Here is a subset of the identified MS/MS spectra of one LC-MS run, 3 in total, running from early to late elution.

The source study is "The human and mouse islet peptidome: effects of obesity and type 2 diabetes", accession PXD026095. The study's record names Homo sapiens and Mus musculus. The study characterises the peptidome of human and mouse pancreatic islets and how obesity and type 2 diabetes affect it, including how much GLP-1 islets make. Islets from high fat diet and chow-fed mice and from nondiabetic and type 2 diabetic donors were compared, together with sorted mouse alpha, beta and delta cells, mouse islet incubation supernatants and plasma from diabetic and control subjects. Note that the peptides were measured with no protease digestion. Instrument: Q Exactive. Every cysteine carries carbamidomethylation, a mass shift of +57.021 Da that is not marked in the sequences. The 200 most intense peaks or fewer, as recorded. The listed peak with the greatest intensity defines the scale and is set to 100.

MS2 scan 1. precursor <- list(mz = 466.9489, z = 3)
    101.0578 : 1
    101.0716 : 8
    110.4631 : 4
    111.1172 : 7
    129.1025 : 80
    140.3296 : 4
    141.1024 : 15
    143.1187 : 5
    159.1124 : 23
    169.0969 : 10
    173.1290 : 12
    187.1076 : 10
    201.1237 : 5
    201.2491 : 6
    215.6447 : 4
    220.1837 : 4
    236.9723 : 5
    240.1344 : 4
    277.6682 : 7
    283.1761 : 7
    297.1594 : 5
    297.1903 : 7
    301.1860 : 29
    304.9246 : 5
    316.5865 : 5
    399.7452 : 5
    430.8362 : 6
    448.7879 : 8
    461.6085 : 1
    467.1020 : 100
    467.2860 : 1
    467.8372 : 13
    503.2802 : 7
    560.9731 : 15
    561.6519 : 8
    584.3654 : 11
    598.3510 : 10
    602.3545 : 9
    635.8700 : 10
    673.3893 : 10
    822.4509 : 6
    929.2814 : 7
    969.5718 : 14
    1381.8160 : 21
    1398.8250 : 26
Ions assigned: 301.1860: y(3) +PGK; 503.2802: y(5) +TT; 602.3545: y(6) +V; 673.3893: y(7) +A; 969.5718: y(10) +PAK; 635.8700: y(13)^2 +TVT; 598.3510: b(6); 448.7879: b(9)^2 +KAV; 129.1025: y(1)-H2O; 187.1076: y(2)-NH3; 283.1761: y(3)-H2O; 1398.8250: p; 297.1903: internal PAK
Proposed peptide: KTVTPAKAVTTPGK
How sure: 0.99
Other contenders: -

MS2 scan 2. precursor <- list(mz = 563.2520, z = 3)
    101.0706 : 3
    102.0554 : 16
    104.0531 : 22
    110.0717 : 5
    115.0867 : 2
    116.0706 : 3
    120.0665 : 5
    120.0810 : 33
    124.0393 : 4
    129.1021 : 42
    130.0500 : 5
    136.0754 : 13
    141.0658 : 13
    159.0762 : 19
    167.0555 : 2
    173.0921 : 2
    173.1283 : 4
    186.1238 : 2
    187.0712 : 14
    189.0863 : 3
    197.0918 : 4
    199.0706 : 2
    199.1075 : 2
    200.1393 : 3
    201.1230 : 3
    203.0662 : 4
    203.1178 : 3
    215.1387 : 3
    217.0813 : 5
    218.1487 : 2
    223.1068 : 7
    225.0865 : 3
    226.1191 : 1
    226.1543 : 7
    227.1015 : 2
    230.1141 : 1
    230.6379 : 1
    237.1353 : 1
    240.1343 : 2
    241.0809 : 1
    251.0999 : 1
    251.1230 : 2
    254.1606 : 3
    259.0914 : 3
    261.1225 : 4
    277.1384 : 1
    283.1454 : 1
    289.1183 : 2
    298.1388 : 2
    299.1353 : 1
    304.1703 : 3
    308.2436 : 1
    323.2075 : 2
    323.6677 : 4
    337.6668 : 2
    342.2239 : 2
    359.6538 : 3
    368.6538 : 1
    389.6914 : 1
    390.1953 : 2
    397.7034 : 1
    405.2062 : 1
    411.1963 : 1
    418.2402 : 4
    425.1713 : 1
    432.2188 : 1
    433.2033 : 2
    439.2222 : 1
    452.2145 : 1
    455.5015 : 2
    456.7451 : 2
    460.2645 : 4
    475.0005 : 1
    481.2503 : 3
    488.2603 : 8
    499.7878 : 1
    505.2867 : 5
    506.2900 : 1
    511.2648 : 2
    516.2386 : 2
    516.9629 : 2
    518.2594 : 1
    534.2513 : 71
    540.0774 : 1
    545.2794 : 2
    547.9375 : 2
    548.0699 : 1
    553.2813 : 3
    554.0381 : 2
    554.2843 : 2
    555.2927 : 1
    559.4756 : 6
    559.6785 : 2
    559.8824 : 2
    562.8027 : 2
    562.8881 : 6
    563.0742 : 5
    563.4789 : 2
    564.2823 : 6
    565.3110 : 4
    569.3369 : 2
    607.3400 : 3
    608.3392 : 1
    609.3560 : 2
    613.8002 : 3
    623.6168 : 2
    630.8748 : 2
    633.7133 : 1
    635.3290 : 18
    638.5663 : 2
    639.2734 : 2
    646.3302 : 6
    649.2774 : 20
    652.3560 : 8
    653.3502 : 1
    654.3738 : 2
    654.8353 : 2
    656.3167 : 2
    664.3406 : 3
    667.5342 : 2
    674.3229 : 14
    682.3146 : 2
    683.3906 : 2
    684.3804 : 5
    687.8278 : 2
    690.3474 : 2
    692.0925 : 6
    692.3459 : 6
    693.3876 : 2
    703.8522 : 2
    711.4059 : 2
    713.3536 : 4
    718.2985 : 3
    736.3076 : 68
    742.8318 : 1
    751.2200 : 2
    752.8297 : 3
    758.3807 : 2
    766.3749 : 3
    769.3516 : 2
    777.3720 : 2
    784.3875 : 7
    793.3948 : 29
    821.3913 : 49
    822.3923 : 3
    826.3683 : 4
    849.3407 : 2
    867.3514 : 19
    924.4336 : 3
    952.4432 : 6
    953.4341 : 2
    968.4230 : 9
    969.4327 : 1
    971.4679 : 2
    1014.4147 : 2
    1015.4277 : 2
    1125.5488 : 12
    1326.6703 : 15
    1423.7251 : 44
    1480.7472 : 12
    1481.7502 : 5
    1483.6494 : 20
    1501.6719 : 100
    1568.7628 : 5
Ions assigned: 433.2033: y(3) +REE; 534.2513: y(4) +T; 649.2774: y(5) +D; 736.3076: y(6) +S; 368.6538: y(6)^2; 867.3514: y(7) +M; 1014.4147: y(8) +F; 1501.6719: y(12); 187.0712: b(2) +GE; 511.2648: b(5) +PRA; 674.3229: b(6) +Y; 337.6668: b(6)^2; 821.3913: b(7) +F; 411.1963: b(7)^2; 130.0500: y(1)-H2O; 259.0914: y(2)-H2O; 516.2386: y(4)-H2O; 718.2985: y(6)-H2O; 359.6538: y(6)-H2O^2; 849.3407: y(7)-H2O; 425.1713: y(7)-H2O^2; 1483.6494: y(12)-H2O; 742.8318: y(12)-NH3^2; 656.3167: b(6)-H2O; 159.0762: a(2); 646.3302: a(6); 793.3948: a(7); 189.0863: internal DT-CO; 199.0706: internal DT-H2O; 199.1075: internal EP-CO; 203.0662: internal SD; 217.0813: internal DT; 227.1015: internal EP; 254.1606: internal PR; 488.2603: internal PRAY; 635.3290: internal PRAYF; 102.0554: immonium E; 104.0531: immonium M; 120.0810: immonium F; 136.0754: immonium Y; 822.3923: b(7) iso1
Proposed peptide: GEPRAYFMSDTREE
How sure: 0.99
Other contenders: -

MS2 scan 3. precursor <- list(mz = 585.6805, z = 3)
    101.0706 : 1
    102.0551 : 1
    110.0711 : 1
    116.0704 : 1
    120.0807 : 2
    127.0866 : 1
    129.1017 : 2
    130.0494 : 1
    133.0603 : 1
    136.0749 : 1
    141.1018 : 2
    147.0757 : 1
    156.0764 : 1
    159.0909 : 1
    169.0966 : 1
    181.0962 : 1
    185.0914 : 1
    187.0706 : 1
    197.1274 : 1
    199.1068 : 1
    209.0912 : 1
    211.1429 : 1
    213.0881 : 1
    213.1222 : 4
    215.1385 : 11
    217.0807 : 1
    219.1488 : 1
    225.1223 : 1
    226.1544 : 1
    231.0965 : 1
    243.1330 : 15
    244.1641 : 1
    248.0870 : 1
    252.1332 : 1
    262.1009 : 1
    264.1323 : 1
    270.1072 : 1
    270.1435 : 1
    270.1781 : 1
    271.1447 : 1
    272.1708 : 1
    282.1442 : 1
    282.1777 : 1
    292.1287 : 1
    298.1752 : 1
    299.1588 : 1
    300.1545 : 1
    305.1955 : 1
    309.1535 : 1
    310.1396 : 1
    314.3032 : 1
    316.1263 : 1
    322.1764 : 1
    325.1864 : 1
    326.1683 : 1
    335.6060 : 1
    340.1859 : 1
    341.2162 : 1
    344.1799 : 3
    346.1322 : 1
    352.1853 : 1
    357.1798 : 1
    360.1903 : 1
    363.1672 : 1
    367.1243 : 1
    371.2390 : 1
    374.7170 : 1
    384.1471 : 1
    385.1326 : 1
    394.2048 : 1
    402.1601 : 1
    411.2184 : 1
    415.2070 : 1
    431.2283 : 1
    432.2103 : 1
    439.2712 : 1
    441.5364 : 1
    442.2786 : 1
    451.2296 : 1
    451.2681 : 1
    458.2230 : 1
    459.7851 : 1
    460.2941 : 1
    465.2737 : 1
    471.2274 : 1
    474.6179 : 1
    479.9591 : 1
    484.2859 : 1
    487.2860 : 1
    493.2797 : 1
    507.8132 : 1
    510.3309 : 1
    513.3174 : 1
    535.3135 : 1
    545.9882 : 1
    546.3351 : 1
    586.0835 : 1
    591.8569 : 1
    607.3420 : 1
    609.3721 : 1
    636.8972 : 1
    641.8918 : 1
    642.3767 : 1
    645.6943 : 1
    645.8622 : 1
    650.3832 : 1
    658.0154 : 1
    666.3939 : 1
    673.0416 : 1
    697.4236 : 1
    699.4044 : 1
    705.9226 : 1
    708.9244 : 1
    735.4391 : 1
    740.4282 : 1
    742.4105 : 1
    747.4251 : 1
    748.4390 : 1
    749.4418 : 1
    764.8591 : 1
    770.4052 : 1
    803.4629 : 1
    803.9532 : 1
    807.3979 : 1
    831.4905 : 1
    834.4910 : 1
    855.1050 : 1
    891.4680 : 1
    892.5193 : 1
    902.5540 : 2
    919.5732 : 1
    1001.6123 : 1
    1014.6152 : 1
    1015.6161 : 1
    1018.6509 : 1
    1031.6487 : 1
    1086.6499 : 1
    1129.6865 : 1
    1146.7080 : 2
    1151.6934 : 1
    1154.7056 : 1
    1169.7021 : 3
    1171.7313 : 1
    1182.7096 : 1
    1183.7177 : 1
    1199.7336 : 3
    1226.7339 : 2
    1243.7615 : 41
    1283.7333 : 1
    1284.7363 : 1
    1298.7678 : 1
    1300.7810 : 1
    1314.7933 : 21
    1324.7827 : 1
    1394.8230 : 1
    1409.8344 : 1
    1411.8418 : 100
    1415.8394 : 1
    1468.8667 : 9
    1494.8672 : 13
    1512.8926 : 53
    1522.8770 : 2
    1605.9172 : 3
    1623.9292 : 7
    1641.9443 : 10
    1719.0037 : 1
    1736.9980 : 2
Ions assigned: 116.0704: y(1) +P; 213.1222: y(2) +P; 919.5732: y(8); 460.2941: y(8)^2; 1018.6509: y(9) +V; 1146.7080: y(10) +Q; 1243.7615: y(11) +P; 1314.7933: y(12) +A; 1411.8418: y(13) +P; 1512.8926: y(14) +T; 1641.9443: y(15) +E; 243.1330: b(2) +LE; 344.1799: b(3) +T; 902.5540: y(8)-NH3; 1001.6123: y(9)-NH3; 1129.6865: y(10)-NH3; 1226.7339: y(11)-NH3; 1394.8230: y(13)-NH3; 748.4390: y(14)-NH3^2; 1623.9292: y(15)-H2O; 225.1223: b(2)-H2O; 326.1683: b(3)-H2O; 215.1385: a(2); 141.1018: internal PA-CO; 169.0966: internal PA; 181.0962: internal TP-H2O; 197.1274: internal VP; 199.1068: internal TP; 211.1429: internal LP; 213.0881: internal ET-H2O; 231.0965: internal ET; 252.1332: internal TPA-H2O; 270.1435: internal TPA; 325.1864: internal PQV; 394.2048: internal PAPQ; 101.0706: immonium Q; 102.0551: immonium E; 271.1447: internal TPA iso1
Proposed peptide: LETPAPQVPARRLLPP
How sure: 0.90
Other contenders: -